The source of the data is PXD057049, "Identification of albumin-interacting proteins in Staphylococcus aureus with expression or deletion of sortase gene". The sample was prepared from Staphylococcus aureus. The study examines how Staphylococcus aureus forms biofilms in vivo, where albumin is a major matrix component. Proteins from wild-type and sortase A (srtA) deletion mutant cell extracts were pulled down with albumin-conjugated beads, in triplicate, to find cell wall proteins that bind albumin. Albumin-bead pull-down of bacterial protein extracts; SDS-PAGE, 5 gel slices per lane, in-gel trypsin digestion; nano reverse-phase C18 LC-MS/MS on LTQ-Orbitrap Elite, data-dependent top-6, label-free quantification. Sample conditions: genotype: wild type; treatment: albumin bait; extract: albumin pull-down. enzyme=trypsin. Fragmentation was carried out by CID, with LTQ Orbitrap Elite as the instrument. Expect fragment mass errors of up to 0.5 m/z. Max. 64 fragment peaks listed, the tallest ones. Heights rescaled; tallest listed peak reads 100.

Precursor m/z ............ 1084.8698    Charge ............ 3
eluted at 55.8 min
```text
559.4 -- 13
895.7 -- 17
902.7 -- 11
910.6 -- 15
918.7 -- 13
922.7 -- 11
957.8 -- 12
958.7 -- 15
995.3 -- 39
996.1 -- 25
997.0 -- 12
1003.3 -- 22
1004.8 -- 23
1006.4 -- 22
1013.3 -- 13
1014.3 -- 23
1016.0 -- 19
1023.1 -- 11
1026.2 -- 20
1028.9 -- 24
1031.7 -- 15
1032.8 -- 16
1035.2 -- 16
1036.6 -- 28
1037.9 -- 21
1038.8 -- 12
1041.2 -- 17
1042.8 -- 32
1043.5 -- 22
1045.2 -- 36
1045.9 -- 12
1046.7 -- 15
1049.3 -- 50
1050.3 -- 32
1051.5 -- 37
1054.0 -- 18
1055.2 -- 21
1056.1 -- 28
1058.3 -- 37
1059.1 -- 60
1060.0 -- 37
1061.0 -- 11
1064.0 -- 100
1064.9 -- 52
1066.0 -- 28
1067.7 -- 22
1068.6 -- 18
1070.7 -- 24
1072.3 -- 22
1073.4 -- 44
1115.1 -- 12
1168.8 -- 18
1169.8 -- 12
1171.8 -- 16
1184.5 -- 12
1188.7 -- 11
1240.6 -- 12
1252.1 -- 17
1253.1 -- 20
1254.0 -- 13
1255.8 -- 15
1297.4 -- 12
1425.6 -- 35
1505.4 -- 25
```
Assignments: 559.4 y5; 957.8 y16^2+; 1014.3 y17^2+ +I; 1070.7 y18^2+ +L; 1252.1 y21^2+ +YLS; 1026.2 b8; 918.7 b15^2+; 1043.5 b17^2+ +C(+47.98)V; 1168.8 b19^2+ +LH; 1297.4 b21^2+ +EK
First choice: M(+15.99)PC(+57.02)TEDYLSLILNRLC(+47.98)VLHEKTPVSEK
Confidence: very weak